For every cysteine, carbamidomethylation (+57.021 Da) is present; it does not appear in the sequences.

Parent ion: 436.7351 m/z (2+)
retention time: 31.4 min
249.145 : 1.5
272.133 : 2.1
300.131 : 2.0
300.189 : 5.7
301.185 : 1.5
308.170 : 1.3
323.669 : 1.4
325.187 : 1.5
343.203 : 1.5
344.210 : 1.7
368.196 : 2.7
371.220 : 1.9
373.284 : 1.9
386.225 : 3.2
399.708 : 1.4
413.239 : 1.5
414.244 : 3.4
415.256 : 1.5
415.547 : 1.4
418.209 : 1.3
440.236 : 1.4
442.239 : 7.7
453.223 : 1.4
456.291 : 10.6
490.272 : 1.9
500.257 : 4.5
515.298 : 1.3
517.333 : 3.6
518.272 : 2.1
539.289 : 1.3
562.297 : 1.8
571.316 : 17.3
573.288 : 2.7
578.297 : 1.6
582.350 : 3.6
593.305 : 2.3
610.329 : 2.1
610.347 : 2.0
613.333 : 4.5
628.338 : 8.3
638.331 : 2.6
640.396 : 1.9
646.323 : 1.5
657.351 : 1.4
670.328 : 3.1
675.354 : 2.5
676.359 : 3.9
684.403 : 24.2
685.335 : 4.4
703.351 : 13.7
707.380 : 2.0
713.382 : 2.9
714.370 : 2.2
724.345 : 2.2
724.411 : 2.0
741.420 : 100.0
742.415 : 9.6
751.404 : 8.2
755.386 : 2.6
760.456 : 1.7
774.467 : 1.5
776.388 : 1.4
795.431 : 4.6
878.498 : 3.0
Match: MGLDRPAL
Confidence: 0.99
Calculated monoisotopic mass: 871.4586 Da
Mass error: -3.3 ppm
From protein: phosphoenolpyruvate--protein phosphotransferase (ptsP, A0A0H3C823)
Residues: 541-548
Precursor neutral mass: 871.456 Da
Specificity: one end was not made by the enzyme
Fragment matches: internal-DR = 272.133 | y3 = 300.189 | y7 2+ = 371.220 | internal-GLDR = 442.239 | y4 = 456.291 | y5 = 571.316 | b5 = 573.288 | b6 = 670.328 | y6 = 684.403 | b7-NH3 = 724.345 | y7-NH3 = 724.411 | y7 = 741.420

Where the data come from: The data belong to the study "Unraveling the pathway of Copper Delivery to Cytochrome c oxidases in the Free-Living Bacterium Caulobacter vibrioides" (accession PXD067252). This sample is of Caulobacter vibrioides NA1000 origin. Sample details: strain: NA1000; material: whole cells. Enzyme used for proteolysis: trypsin. Acquisition instrument: timsTOF Pro.